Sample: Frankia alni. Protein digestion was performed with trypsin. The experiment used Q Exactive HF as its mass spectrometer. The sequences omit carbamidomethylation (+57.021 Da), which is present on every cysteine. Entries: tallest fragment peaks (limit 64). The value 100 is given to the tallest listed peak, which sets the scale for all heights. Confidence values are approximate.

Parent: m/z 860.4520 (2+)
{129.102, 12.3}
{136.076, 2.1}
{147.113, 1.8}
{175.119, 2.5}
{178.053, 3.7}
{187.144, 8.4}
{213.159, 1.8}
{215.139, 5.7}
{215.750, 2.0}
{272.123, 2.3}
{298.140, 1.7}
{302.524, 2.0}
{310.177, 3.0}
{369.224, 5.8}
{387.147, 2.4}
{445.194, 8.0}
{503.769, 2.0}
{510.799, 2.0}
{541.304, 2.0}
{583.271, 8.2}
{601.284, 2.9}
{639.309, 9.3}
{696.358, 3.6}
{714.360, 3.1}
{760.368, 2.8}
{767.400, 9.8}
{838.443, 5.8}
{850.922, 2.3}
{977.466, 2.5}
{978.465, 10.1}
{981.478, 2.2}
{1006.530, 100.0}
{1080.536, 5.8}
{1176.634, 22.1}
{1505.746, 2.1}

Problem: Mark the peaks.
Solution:
175.119	y1 +R
369.224	y3 +PP
541.304	y5 +TA
767.400	y7 +PE
838.443	y8 +A
1006.530	y10 +PA
503.769	y10^2
1176.634	y12 +GL
1505.746	y15 +DDV
215.139	b2 +TI
445.194	b4 +DD
601.284	b6 +VG
714.360	b7 +L
583.271	b6-H2O
696.358	b7-H2O
187.144	a2
272.123	int(DVG)
298.140	int(APE)

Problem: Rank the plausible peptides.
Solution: TIDDVGLPAAPETAPPR (prob. 99%)